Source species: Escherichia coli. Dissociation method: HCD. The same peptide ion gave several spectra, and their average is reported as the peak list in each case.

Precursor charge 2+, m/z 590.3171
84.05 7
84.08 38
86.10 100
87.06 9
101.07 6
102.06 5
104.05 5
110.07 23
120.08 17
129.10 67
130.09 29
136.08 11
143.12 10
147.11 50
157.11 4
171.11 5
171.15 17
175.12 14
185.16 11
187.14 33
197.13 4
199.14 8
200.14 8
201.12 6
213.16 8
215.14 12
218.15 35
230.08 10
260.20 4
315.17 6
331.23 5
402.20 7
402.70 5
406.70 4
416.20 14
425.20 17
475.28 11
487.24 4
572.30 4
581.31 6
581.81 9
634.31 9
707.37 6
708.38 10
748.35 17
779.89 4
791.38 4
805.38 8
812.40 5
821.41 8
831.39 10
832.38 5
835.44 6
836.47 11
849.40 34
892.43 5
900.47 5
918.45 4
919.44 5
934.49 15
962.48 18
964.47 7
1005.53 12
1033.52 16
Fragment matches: y1 +K (147.11), y2 +A (218.15), y3 +L (331.23), b4 (487.24), b5 +F (634.31), b6 +N (748.35), b7 +T (849.40), b7++ (425.20), b8 +L (962.48), b9 +A (1033.52), y1-H2O (129.10), y1-NH3 (130.09), y2-H2O (200.14), y2-NH3 (201.12), b7-H2O (831.39), b7-NH3 (832.38), b7-H2O++ (416.20), a7 (821.41), a8 (934.49), a9 (1005.53), precursor-H2O++ (581.31), precursor-NH3++ (581.81), int(TL-CO) (187.14), int(TL-H2O) (197.13), int(TL) (215.14), imm(K-NH3) (84.08), imm(L/I) (86.10), imm(N) (87.06), imm(F) (120.08)
Top hit: RWSGFNTLAK, probability 0.99
Modified residues: none | Cleavages seen: 6 of 9 | Organism: Escherichia coli | Stretches of unproven order: R1-G4